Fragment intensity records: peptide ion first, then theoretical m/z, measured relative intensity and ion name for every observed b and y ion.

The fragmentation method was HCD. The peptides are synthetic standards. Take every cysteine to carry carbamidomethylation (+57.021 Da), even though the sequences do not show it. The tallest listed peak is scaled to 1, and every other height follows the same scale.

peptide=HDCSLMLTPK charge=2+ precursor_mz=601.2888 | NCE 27
(147.113 0.07) y1
(244.166 1.00) y2
(253.093 0.34) b2
(345.213 0.16) y3
(372.644 0.02) b6(2+)
(413.124 0.03) b3
(429.186 0.02) b7(2+)
(479.710 0.04) b8(2+)
(500.156 0.03) b4
(613.240 0.12) b5
(702.422 0.02) y6
(744.280 0.22) b6
(789.454 0.05) y7
(857.364 0.19) b7
(949.485 0.21) y8
(958.412 0.29) b8
(1064.511 0.26) y9

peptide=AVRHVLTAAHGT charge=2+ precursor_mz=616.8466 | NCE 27
(314.146 0.41) y3
(327.214 0.07) b3
(385.183 0.11) y4
(424.759 0.11) b8(2+)
(456.220 0.07) y5
(460.277 0.22) b9(2+)
(528.807 0.74) b10(2+)
(557.317 0.63) b11(2+)
(563.341 0.07) b5
(670.352 0.04) y7
(676.425 0.15) b6
(777.473 0.07) b7
(848.510 0.15) b8
(906.479 0.04) y9
(919.547 1.00) b9

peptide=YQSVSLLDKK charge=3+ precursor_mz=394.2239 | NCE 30
(138.108 0.08) y2(2+)
(147.113 0.35) y1
(252.163 0.14) y4(2+)
(275.208 1.00) y2
(292.129 0.46) b2
(308.705 0.05) y5(2+)
(352.221 0.16) y6(2+)
(379.161 0.14) b3
(390.235 0.65) y3
(401.755 0.08) y7(2+)
(445.271 0.22) y8(2+)
(478.230 0.03) b4
(503.319 0.86) y4
(509.301 0.03) y9(2+)
(565.262 0.05) b5
(616.403 0.27) y5
(703.435 0.89) y6
(802.503 0.05) y7
(889.535 0.03) y8

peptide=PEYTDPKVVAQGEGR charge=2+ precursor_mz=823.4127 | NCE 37
(175.119 0.03) y1
(227.103 0.50) b2
(232.140 0.11) y2
(361.183 0.01) y3
(390.166 0.15) b3
(418.204 0.06) y4
(472.270 0.03) y9(2+)
(491.214 0.03) b4
(520.796 0.14) y10(2+)
(546.263 0.05) y5
(606.241 0.19) b5
(617.300 0.18) y6
(710.365 0.04) y13(2+)
(716.369 0.27) y7
(774.886 0.02) y14(2+)
(815.437 0.24) y8
(831.388 0.02) b7
(930.457 0.02) b8
(943.532 0.07) y9
(1029.525 0.01) b9
(1040.585 1.00) y10
(1155.612 0.09) y11
(1256.659 0.07) y12
(1419.723 0.03) y13

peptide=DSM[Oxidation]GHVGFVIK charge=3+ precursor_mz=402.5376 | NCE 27
(147.113 1.00) y1
(180.136 0.03) y3(2+)
(203.066 0.25) b2
(253.670 0.05) y4(2+)
(260.197 0.58) y2
(272.595 0.05) b5(2+)
(331.715 0.09) y6(2+)
(359.265 0.27) y3
(400.245 0.36) y7(2+)
(424.174 0.02) b8(2+)
(428.756 0.91) y8(2+)
(502.273 0.74) y9(2+)
(506.334 0.18) y4
(544.182 0.08) b5
(545.789 0.43) y10(2+)
(563.355 0.92) y5
(643.250 0.03) b6
(662.424 0.49) y6
(700.272 0.03) b7
(799.482 0.06) y7
(847.340 0.13) b8
(856.504 0.16) y8
(946.409 0.06) b9

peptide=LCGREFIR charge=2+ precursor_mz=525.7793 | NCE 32
(175.119 1.00) y1
(274.122 0.22) b2
(288.203 0.06) y2
(331.143 0.02) b3
(360.711 0.02) y5(2+)
(382.181 0.06) b6(2+)
(389.222 0.20) y6(2+)
(435.271 0.21) y3
(438.723 0.02) b7(2+)
(469.237 0.16) y7(2+)
(487.245 0.10) b4
(564.314 0.19) y4
(616.287 0.14) b5
(763.356 0.40) b6
(777.437 0.05) y6
(876.440 0.51) b7

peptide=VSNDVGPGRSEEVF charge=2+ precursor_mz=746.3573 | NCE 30
(166.086 0.17) y1
(187.108 0.14) b2
(265.155 0.14) y2
(301.151 0.06) b3
(416.178 0.48) b4
(515.246 0.11) b5
(549.762 0.03) b11(2+)
(572.267 0.04) b6
(614.284 0.20) b12(2+)
(663.818 0.03) b13(2+)
(920.447 0.31) y8
(977.469 1.00) y9
(1076.537 0.21) y10
(1098.517 0.07) b11
(1191.564 0.11) y11
(1227.560 0.30) b12
(1305.607 0.06) y12
(1326.628 0.09) b13
(1392.639 0.04) y13

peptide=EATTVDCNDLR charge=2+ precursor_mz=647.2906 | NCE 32
(175.119 0.05) y1
(201.087 0.13) b2
(288.203 0.30) y2
(302.135 0.04) b3
(403.182 0.01) b4
(403.230 0.02) y3
(446.203 0.02) y7(2+)
(517.273 0.05) y4
(677.304 0.31) y5
(792.331 1.00) y6
(891.399 0.46) y7
(992.447 0.30) y8
(1093.494 0.16) y9